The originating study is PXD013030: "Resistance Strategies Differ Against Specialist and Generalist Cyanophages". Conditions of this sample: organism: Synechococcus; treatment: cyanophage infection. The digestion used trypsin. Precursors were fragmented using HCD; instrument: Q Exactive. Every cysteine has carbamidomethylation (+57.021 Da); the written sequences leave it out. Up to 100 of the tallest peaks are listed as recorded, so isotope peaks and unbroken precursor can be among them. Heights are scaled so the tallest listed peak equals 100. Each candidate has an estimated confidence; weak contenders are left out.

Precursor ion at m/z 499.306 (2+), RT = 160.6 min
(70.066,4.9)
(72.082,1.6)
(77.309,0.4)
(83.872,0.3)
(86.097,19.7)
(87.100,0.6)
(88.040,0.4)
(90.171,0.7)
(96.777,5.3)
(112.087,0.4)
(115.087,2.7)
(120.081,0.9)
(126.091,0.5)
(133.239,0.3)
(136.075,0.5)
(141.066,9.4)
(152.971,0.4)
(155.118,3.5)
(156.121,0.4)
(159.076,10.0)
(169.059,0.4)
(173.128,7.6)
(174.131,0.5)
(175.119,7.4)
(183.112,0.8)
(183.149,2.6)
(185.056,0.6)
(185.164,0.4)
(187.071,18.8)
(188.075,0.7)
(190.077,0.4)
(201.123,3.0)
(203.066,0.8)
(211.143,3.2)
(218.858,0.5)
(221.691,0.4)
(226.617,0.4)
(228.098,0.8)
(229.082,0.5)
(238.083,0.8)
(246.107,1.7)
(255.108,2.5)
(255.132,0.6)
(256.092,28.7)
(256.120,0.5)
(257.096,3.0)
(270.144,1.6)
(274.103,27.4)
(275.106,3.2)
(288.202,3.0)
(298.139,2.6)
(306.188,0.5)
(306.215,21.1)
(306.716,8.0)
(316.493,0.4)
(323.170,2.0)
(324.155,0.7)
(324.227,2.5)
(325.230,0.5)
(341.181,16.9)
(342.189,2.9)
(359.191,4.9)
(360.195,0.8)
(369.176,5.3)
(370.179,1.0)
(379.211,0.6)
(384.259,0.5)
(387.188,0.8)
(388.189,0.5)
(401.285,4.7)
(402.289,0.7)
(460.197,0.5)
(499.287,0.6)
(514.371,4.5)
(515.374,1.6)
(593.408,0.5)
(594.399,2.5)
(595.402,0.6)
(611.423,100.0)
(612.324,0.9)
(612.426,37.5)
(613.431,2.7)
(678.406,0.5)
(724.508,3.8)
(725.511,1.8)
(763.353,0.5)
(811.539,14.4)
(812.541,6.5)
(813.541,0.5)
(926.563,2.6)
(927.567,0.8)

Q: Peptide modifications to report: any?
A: No modifications to list.

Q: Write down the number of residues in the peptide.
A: Residues: 9.

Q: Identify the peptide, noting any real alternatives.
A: SDALPLLLR (good)

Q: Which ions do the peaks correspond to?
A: 175.119 [y1] | 288.202 [y2] | 401.285 [y3] | 514.371 [y4] | 611.423 [y5] | 306.215 [y5^2+] | 724.508 [y6] | 203.066 [b2] | 274.103 [b3] | 387.188 [b4] | 384.259 [y3-NH3] | 594.399 [y5-NH3] | 185.056 [b2-H2O] | 256.092 [b3-H2O] | 369.176 [b4-H2O] | 246.107 [a3] | 359.191 [a4] | 159.076 [internal DA-CO] | 183.149 [internal LP-CO] | 187.071 [internal DA] | 211.143 [internal LP] | 324.227 [internal LPL] | 70.066 [imm(P)] | 86.097 [imm(L/I)] | 88.040 [imm(D)] | 112.087 [imm(R-NH3)] | 87.100 [imm(L/I) isotope] | 188.075 [internal DA isotope] | 257.096 [b3-H2O isotope] | 275.106 [b3 isotope] | 306.716 [y5^2+ isotope] | 325.230 [internal LPL isotope] | 360.195 [a4 isotope] | 370.179 [b4-H2O isotope] | 402.289 [y3 isotope] | 515.374 [y4 isotope] | 595.402 [y5-NH3 isotope] | 612.426 [y5 isotope] | 613.431 [y5 2nd isotope] | 725.511 [y6 isotope]

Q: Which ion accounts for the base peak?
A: That peak, m/z 611.423, is y5: the last 5 residues (PLLLR), charge 1+.

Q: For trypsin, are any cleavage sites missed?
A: Zero.

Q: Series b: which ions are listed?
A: b2, b3 and b4.